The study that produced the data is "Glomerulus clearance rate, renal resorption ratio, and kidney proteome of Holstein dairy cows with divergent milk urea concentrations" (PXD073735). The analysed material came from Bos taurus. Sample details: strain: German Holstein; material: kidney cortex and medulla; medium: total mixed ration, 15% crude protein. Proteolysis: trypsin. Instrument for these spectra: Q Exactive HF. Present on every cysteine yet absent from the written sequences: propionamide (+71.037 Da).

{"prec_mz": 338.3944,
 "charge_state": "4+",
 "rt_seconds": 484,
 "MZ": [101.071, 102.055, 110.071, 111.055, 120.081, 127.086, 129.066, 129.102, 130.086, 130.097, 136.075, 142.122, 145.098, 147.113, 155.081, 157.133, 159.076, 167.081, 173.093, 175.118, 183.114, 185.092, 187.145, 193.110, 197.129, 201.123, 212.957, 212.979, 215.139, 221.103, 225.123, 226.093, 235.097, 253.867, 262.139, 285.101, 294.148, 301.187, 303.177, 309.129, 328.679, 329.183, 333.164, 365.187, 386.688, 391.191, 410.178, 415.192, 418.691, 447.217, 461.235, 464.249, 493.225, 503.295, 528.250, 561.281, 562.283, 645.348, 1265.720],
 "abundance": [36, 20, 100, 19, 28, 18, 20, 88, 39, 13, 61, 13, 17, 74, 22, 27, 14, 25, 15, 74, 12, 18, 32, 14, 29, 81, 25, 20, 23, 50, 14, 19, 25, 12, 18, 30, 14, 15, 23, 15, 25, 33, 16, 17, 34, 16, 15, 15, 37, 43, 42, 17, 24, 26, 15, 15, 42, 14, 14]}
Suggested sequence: HM[+15.9949]ETGNHYAM[+15.9949]K
Estimated probability: 99%
Theoretical neutral mass: 1349.5493 Da | Precursor mass error: -0.6 ppm | Intensity explained: 38% | Backbone bonds with an ion: 6 of 10 | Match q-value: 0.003 | Source protein: cAMP-dependent protein kinase catalytic subunit alpha (PRKACA, P00517)
Fragment assignments: 147.113 y1; 294.148 y2; 365.187 y3; 528.250 y4; 418.691 y7++; 285.101 b2; 129.102 y1-H2O; 130.086 y1-NH3; 301.187 y3-CH4SO; 464.249 y4-CH4SO; 386.688 y7-CH4SO++; 410.178 y7-NH3++; 221.103 b2-CH4SO; 309.129 internal GNH; 102.055 Imm-E; 110.071 Imm-H; 136.075 Imm-Y